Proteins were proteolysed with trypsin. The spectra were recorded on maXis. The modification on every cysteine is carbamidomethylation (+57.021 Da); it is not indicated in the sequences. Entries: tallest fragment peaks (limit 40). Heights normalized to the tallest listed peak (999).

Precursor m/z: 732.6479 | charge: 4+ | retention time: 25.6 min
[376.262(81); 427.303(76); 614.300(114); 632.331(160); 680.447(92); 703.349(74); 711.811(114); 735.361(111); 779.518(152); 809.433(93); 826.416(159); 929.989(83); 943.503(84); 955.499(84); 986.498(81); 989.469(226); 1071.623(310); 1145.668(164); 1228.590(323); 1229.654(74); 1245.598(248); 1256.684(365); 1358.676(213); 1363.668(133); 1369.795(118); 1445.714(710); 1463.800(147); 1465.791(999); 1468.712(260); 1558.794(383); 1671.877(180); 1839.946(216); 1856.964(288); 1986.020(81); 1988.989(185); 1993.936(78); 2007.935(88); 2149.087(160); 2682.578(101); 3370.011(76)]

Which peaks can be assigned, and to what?
y5 632.331
y7 826.416
y8 989.469
y10 1245.598
y11 1358.676
y12 1445.714
y13 1558.794
y14 1671.877
y16 1856.964
y17 1986.020
y18 2149.087
b4 427.303
b7 680.447
b8 779.518
b10 1071.623
b12 1256.684
b13 1369.795
y10-17 1228.590
y10-18^2 614.300
y16-17 1839.946

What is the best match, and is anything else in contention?
KGLKPGVVYEGQLISIQQYGHQEVTR (almost certain, 99%)

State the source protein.
Fibronectin (FN1, P02751), residues 669 to 694.